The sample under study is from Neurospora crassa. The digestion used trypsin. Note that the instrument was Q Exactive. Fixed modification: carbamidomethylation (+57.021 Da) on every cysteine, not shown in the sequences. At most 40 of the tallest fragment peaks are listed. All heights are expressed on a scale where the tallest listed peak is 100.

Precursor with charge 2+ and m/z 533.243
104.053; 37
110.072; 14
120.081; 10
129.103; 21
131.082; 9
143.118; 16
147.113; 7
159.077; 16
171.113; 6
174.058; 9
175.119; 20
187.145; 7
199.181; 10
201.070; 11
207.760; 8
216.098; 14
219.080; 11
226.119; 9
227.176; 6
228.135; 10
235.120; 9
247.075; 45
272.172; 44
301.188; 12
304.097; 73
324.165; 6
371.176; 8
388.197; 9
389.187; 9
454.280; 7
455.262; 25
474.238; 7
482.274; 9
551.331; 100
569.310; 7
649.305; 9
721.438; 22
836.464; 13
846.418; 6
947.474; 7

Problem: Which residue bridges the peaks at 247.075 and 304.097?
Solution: A difference of 57.022 is observed; it matches glycine (G), residue mass 57.021.

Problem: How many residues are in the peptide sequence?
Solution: Residue count: 9.

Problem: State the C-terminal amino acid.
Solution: Arginine [R].

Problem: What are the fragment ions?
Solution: 175.119 y1 +R, 272.172 y2 +P, 649.305 y5 +PLS(ph), 247.075 b2 +MD, 304.097 b3 +G, 454.280 y4-H3PO4, 551.331 y5-H3PO4, 721.438 y7-H3PO4, 836.464 y8-H3PO4, 219.080 a2, 143.118 internal GL-CO, 171.113 internal GL, 104.053 imm M

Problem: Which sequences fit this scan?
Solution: MDGLPLS(ph)PR
Match probability: 99%

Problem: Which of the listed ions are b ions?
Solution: b2 and b3.

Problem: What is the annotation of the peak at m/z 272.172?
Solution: The peak at m/z 272.172 comes from y2, that is, the last 2 residues (PR), charge 1+.

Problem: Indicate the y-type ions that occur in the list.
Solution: y1, y2 and y5.

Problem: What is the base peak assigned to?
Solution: The m/z 551.331 peak is y5-H3PO4, meaning the last 5 residues (PLSPR), charge 1+ after loss of phosphoric acid.